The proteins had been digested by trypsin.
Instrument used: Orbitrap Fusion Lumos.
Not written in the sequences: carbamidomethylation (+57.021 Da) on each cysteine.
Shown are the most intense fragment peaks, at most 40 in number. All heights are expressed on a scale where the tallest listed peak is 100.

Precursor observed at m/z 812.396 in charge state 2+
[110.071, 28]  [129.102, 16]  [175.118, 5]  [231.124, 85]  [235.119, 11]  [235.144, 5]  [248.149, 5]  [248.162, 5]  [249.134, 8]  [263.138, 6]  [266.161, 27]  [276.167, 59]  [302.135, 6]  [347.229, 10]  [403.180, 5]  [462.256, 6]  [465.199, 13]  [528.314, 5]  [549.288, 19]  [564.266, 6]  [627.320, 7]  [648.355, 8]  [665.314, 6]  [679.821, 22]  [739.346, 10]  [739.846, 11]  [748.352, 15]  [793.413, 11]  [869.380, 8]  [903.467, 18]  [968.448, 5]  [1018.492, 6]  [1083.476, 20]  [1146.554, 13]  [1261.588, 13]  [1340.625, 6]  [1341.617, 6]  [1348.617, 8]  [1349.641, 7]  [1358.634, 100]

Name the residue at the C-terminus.
R, arginine.

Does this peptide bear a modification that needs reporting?
Modifications to report: none.

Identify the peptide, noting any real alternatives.
KHPDQDYIHVDTR
Confidence: 99%

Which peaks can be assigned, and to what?
110.07 imm. H
175.12 y1
235.12 int(HP)
248.15 b2-H2O
249.13 b2-NH3
266.16 b2
276.17 y2
627.32 y5
679.82 y11++
739.35 y12-H2O++
739.85 y12-H2O++ iso1
748.35 y12++
903.47 y7
1018.49 y8
1146.55 y9
1261.59 y10
1340.63 y11-H2O
1341.62 y11-NH3
1348.62 b11
1358.63 y11

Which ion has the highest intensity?
m/z 1358.634: y11, the last 11 residues (PDQDYIHVDTR), charge 1+.

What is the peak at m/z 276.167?
m/z 276.167 represents y2, namely the last 2 residues (TR), charge 1+.